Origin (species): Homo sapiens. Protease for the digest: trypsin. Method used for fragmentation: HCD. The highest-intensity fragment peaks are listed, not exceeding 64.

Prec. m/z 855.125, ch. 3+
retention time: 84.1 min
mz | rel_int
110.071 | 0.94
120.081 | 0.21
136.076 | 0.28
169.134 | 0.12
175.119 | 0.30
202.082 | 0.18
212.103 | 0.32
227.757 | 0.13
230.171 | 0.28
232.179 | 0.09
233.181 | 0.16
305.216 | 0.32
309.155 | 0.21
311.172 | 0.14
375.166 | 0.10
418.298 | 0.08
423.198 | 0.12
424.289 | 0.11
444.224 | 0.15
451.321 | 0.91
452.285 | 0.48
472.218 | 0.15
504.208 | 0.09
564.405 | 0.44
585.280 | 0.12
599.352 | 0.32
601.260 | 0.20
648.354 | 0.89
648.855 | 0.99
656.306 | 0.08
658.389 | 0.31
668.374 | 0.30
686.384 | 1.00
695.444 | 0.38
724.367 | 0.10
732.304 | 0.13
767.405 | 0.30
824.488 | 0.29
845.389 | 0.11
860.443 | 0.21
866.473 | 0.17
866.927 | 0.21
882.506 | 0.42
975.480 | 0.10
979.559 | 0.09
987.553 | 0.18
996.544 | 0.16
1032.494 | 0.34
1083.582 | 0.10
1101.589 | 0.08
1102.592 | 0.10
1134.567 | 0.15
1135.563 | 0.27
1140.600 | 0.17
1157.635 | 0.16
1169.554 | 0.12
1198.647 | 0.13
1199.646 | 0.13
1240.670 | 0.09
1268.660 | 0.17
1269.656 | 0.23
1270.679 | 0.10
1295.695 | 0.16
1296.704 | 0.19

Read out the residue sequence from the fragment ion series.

From precursor m/z 855.125 and charge 3+, the neutral mass comes to 2562.353 Da.

y fragments, read from the C-terminus, starting with one water and one proton (19.018):
y1 451.321: +432.303 = K(+304.21)
y2 564.405: +113.084 = L/I
y3 695.444: +131.039 = M
y4 824.488: +129.044 = E
y5 987.553: +163.065 = Y
y6 1101.589: +114.036 = N
y7 1198.647: +97.058 = P
y8 1295.695: +97.048 = P
Delta mass, final y ion to intact peptide (MH+): 1267.67 = a stretch that the mass alone does not identify

b-ion series, N-terminus onward, starting at 1.007 (a proton):
b1 452.285: +451.278 = F with the terminal +304.21
b2 599.352: +147.067 = F
b3 686.384: +87.032 = S
b5 882.506: +196.122 = a gap that may be P + V (this step gives no order)
b6 996.544: +114.038 = N
b7 1083.582: +87.038 = S
b8 1140.600: +57.018 = G
b9 1268.660: +128.060 = Q

The steps fix (tmtpro)-FFS<gap 196.122>NSGQPPNYEMLK(tmtpro), where a mass stands for residues that they leave open. L is written for L/I.

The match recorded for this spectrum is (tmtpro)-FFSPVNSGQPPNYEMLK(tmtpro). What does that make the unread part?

PV weighs 196.121, for the gap of 196.122.
Its calculated mass is 2562.344 Da, and the precursor gives 2562.353.

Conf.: confident
Labelled peaks: 120.081 is immonium F; 136.076 is immonium Y; 202.082 is int NS; 212.103 is int PN; 305.216 is whole tag; 309.155 is int PPN; 311.172 is int PVN; 375.166 is int PNY; 424.289 is a1; 451.321 is y1; 452.285 is b1; 472.218 is int PPNY; 504.208 is int PNYE; 564.405 is y2; 599.352 is b2; 601.260 is int PPNYE; 648.354 is y8^2+; 648.855 is y8^2+ M+1; 658.389 is a3; 668.374 is b3-H2O; 686.384 is b3; 695.444 is y3; 732.304 is int PPNYEM; 824.488 is y4; 882.506 is b5; 987.553 is y5; 996.544 is b6; 1083.582 is b7; 1101.589 is y6; 1102.592 is y6 M+1; 1140.600 is b8; 1198.647 is y7; 1199.646 is y7 M+1; 1240.670 is a9; 1268.660 is b9; 1269.656 is b9 M+1; 1295.695 is y8; 1296.704 is y8 M+1